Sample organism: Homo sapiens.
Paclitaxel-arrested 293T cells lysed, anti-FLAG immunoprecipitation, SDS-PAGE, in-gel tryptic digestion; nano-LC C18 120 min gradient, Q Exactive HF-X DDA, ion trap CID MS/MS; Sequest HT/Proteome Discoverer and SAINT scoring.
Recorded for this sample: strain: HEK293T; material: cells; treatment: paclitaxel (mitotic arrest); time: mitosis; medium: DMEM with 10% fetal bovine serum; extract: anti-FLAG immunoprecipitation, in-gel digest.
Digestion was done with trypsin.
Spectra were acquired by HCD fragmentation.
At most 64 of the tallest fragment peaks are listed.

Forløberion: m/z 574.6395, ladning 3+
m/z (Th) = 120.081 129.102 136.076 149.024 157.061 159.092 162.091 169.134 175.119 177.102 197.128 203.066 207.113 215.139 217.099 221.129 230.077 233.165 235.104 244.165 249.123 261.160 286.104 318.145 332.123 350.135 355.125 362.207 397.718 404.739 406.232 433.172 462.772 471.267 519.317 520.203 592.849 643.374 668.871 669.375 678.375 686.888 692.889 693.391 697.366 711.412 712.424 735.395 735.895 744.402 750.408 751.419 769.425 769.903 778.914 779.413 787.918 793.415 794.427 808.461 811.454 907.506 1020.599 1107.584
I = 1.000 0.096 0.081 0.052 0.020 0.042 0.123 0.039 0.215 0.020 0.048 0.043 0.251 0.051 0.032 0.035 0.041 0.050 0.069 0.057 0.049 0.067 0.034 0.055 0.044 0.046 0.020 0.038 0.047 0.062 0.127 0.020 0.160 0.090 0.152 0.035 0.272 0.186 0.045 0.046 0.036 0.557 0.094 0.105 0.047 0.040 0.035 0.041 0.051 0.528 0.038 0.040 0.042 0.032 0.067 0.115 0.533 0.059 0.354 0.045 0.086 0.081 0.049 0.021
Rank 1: FSDSTFLLPSRPAQR
Certainty: near certain
Elemental formula: C77H120N22O23
Monoisotopic mass: 1720.8897 Da
Error: +4.1 ppm
Cleavages seen: 10 of 14
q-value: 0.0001
Taxon: Homo sapiens
Neutral mass: 1720.897 Da
Residues the ladder does not order: P9-R11, P12-Q14
Explained peaks: 120.08 = F immonium | 175.12 = y1 | 203.07 = int SD | 207.11 = a2 | 217.10 = b2-H2O | 221.13 = int TF-CO | 233.17 = int FL-CO | 249.12 = int TF | 261.16 = int FL | 332.12 = b3-H2O | 350.14 = b3 | 362.21 = int TFL | 397.72 = y7-NH3++ | 406.23 = y7++ | 462.77 = y8++ | 471.27 = y4 | 519.32 = y9++ | 520.20 = b5-H2O | 592.85 = y10++ | 643.37 = y11++ | 678.38 = y12-NH3++ | 686.89 = y12++ | 735.40 = y13-H2O++ | 735.90 = y13-NH3++ | 744.40 = y13++ | 778.91 = y14-H2O++ | 779.41 = y14-H2O++ isotope | 787.92 = y14++ | 794.43 = y7-NH3 | 811.45 = y7 | 907.51 = y8-NH3 | 1020.60 = y9-NH3